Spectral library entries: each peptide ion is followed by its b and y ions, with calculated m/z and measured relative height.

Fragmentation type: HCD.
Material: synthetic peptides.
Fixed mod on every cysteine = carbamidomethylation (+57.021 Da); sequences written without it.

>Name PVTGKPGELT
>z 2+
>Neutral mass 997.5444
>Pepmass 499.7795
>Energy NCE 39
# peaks
    120.066 (int. 31) = y1+
    197.128 (int. 49) = b2+
    233.150 (int. 6) = y2+
    242.150 (int. 1) = b5++
    298.176 (int. 9) = b3+
    355.198 (int. 2) = b4+
    383.708 (int. 4) = b8++
    440.250 (int. 5) = b9++
    483.293 (int. 5) = b5+
    516.266 (int. 100) = y5+
    637.367 (int. 2) = b7+
    644.361 (int. 10) = y6+
    701.383 (int. 15) = y7+
    766.409 (int. 8) = b8+
    802.430 (int. 67) = y8+
    879.493 (int. 3) = b9+
    901.499 (int. 20) = y9+
$$$$

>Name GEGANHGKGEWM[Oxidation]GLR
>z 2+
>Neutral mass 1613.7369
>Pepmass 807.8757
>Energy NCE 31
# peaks
    175.119 (int. 4) = y1+
    244.093 (int. 2) = b3+
    345.224 (int. 2) = y3+
    566.232 (int. 10) = b6+
    593.793 (int. 8) = y10++
    623.253 (int. 3) = b7+
    650.814 (int. 3) = y11++
    678.339 (int. 3) = y5+
    686.333 (int. 2) = y12++
    714.844 (int. 8) = y13++
    720.820 (int. 1) = b14++
    751.348 (int. 5) = b8+
    779.365 (int. 2) = y14++
    808.370 (int. 100) = b9+
    864.403 (int. 8) = y7+
    937.412 (int. 3) = b10+
    992.498 (int. 3) = y8+
    1049.520 (int. 11) = y9+
    1186.579 (int. 3) = y10+
$$$$

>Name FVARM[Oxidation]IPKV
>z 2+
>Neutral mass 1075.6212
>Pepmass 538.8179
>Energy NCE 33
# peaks
    118.086 (int. 2) = y1+
    246.181 (int. 12) = y2+
    247.144 (int. 15) = b2+
    311.163 (int. 9) = b5++
    343.234 (int. 40) = y3+
    367.705 (int. 7) = b6++
    415.749 (int. 2) = y7++
    416.231 (int. 5) = b7++
    456.318 (int. 1) = y4+
    465.284 (int. 5) = y8++
    474.282 (int. 5) = b4+
    480.278 (int. 4) = b8++
    621.318 (int. 22) = b5+
    734.402 (int. 100) = b6+
    759.455 (int. 1) = y6+
    830.492 (int. 17) = y7+
    929.560 (int. 3) = y8+
    959.549 (int. 3) = b8+
$$$$

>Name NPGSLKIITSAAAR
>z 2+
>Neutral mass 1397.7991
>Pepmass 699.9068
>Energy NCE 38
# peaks
    175.119 (int. 38) = y1+
    212.103 (int. 20) = b2+
    246.156 (int. 1) = y2+
    269.124 (int. 8) = b3+
    317.193 (int. 1) = y3+
    356.156 (int. 11) = b4+
    388.230 (int. 7) = y4+
    465.790 (int. 7) = y9++
    469.241 (int. 3) = b5+
    475.262 (int. 11) = y5+
    522.332 (int. 2) = y10++
    576.310 (int. 37) = y6+
    594.359 (int. 2) = y12++
    642.885 (int. 39) = y13++
    689.394 (int. 82) = y7+
    710.420 (int. 3) = b7+
    802.478 (int. 100) = y8+
    930.573 (int. 62) = y9+
    1043.657 (int. 23) = y10+
    1130.689 (int. 19) = y11+
    1187.711 (int. 18) = y12+
$$$$

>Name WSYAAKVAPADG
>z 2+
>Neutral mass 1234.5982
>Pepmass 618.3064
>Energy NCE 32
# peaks
    191.066 (int. 35) = y2+
    262.103 (int. 6) = y3+
    274.119 (int. 41) = b2+
    359.156 (int. 100) = y4+
    430.193 (int. 35) = y5+
    437.182 (int. 8) = b3+
    487.758 (int. 1) = b9++
    508.219 (int. 6) = b4+
    529.262 (int. 4) = y6+
    579.256 (int. 8) = b5+
    657.357 (int. 19) = y7+
    707.351 (int. 4) = b6+
    728.394 (int. 32) = y8+
    799.431 (int. 37) = y9+
    806.420 (int. 10) = b7+
    877.457 (int. 23) = b8+
    962.494 (int. 35) = y10+
    974.509 (int. 8) = b9+
    1045.547 (int. 5) = b10+
    1049.526 (int. 28) = y11+
$$$$

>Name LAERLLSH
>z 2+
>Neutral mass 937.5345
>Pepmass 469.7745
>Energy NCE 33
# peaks
    156.077 (int. 100) = y1+
    185.128 (int. 5) = b2+
    243.109 (int. 26) = y2+
    356.193 (int. 3) = y3+
    377.714 (int. 1) = y6++
    413.233 (int. 8) = y7++
    469.277 (int. 7) = y4+
    470.272 (int. 49) = b4+
    583.356 (int. 9) = b5+
    625.378 (int. 2) = y5+
    696.440 (int. 20) = b6+
    754.421 (int. 12) = y6+
    783.472 (int. 35) = b7+
    825.458 (int. 19) = y7+
$$$$

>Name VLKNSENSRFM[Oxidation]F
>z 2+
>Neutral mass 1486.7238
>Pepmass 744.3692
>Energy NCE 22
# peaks
    213.160 (int. 7) = b2+
    313.122 (int. 5) = y2+
    341.255 (int. 8) = b3+
    455.298 (int. 12) = b4+
    460.190 (int. 5) = y3+
    542.330 (int. 4) = b5+
    588.312 (int. 3) = b10++
    616.291 (int. 3) = y4+
    638.293 (int. 100) = y10++
    661.830 (int. 34) = b11++
    671.372 (int. 8) = b6+
    694.835 (int. 25) = y11++
    703.323 (int. 6) = y5+
    785.415 (int. 3) = b7+
    817.366 (int. 11) = y6+
    872.447 (int. 1) = b8+
    946.409 (int. 7) = y7+
    1028.548 (int. 4) = b9+
    1033.441 (int. 16) = y8+
    1147.484 (int. 35) = y9+
    1175.617 (int. 2) = b10+
    1275.579 (int. 6) = y10+
$$$$

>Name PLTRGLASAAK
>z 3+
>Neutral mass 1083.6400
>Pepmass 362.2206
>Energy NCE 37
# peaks
    147.113 (int. 100) = y1+
    211.144 (int. 8) = b2+
    218.150 (int. 46) = y2+
    234.650 (int. 4) = b4++
    263.161 (int. 6) = b5++
    289.187 (int. 10) = y3+
    319.703 (int. 10) = b6++
    355.221 (int. 10) = b7++
    376.219 (int. 11) = y4+
    398.737 (int. 3) = b8++
    437.759 (int. 5) = y9++
    447.256 (int. 6) = y5+
    468.293 (int. 7) = b4+
    494.301 (int. 6) = y10++
    525.314 (int. 8) = b5+
    617.362 (int. 4) = y7+
    638.398 (int. 13) = b6+
    709.436 (int. 22) = b7+
    796.468 (int. 24) = b8+
    867.505 (int. 4) = b9+
$$$$

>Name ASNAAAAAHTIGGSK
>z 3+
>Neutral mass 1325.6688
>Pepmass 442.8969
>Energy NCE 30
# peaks
    147.113 (int. 16) = y1+
    159.076 (int. 44) = b2+
    234.145 (int. 8) = y2+
    273.119 (int. 37) = b3+
    291.166 (int. 6) = y3+
    344.156 (int. 14) = b4+
    348.188 (int. 29) = y4+
    350.193 (int. 34) = y7++
    385.711 (int. 32) = y8++
    415.194 (int. 3) = b5+
    421.230 (int. 49) = y9++
    456.749 (int. 100) = y10++
    461.272 (int. 23) = y5+
    492.267 (int. 92) = y11++
    527.786 (int. 59) = y12++
    562.320 (int. 54) = y6+
    584.807 (int. 18) = y13++
    590.789 (int. 1) = b14++
    628.323 (int. 11) = y14++
    699.378 (int. 53) = y7+
    770.416 (int. 49) = y8+
    841.453 (int. 48) = y9+
    912.490 (int. 45) = y10+
    983.527 (int. 20) = y11+
    1054.564 (int. 3) = y12+
$$$$

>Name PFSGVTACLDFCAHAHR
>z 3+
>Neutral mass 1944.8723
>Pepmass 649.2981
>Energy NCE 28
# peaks
    175.119 (int. 13) = y1+
    245.128 (int. 31) = b2+
    260.641 (int. 2) = y4++
    312.178 (int. 8) = y2+
    332.160 (int. 10) = b3+
    376.174 (int. 1) = y6++
    383.215 (int. 12) = y3+
    389.182 (int. 7) = b4+
    449.709 (int. 13) = y7++
    488.250 (int. 8) = b5+
    507.222 (int. 1) = y8++
    520.274 (int. 9) = y4+
    563.764 (int. 4) = y9++
    589.298 (int. 2) = b6+
    591.311 (int. 11) = y5+
    643.779 (int. 12) = y10++
    660.335 (int. 1) = b7+
    679.298 (int. 15) = y11++
    729.822 (int. 45) = y12++
    751.342 (int. 12) = y6+
    779.356 (int. 6) = y13++
    782.340 (int. 1) = b14++
    807.867 (int. 25) = y14++
    851.383 (int. 100) = y15++
    898.410 (int. 13) = y7+
    924.917 (int. 38) = y16++
    1013.437 (int. 20) = y8+
    1048.477 (int. 6) = b10+
    1126.521 (int. 7) = y9+
    1286.552 (int. 8) = y10+
    1357.589 (int. 3) = y11+
    1458.636 (int. 1) = y12+
$$$$